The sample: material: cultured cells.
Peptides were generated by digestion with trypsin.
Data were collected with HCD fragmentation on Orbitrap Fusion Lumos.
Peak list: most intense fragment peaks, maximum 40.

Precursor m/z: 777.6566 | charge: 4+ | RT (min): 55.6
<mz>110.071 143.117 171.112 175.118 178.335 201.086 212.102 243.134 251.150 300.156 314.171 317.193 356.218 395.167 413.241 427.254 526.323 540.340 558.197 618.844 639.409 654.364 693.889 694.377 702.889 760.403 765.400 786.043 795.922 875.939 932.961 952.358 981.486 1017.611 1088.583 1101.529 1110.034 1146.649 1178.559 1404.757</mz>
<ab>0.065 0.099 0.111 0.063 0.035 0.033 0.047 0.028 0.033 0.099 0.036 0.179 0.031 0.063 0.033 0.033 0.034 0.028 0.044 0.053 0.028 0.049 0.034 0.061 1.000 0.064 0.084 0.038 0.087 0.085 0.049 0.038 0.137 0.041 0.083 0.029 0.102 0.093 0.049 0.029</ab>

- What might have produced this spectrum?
  VAELLLLHGAEPNC[+57.0215]ADPATLTRPVHDAAR, probability 99%

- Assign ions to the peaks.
  175.118 = y1 +R | 317.193 = y3 +AA | 765.400 = y7 | 618.844 = y11++ | 654.364 = y12++ +A | 1404.757 = y13 +P | 702.889 = y13++ | 760.403 = y14++ +D | 795.922 = y15++ +A | 875.939 = y16++ +C[+57.0215] | 932.961 = y17++ +N | 981.486 = y18++ +P | 1110.034 = y21++ +GAE | 1178.559 = y22++ +H | 786.043 = y22+++ | 171.112 = b2 +VA | 300.156 = b3 +E | 413.241 = b4 +L | 526.323 = b5 +L | 639.409 = b6 +L | 1017.611 = b10 | 1146.649 = b11 +E | 693.889 = y13-H2O++ | 694.377 = y13-NH3++ | 1101.529 = y21-NH3++ | 143.117 = a2 | 201.086 = AE internal | 212.102 = PN internal | 243.134 = EL internal | 251.150 = LH internal | 314.171 = AEL internal | 356.218 = ELL internal | 395.167 = HGAE internal | 427.254 = AELL internal | 558.197 = PNC[+57.0215]AD internal | 110.071 = immonium H

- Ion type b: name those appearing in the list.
  b2, b3, b4, b5, b6, b10 and b11.

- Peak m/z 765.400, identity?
  You are looking at y7 at m/z 765.400, which corresponds to the last 7 residues (PVHDAAR), charge 1+.

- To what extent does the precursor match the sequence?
  The m/z should be 777.6568 in theory, so the error is -0.3 ppm.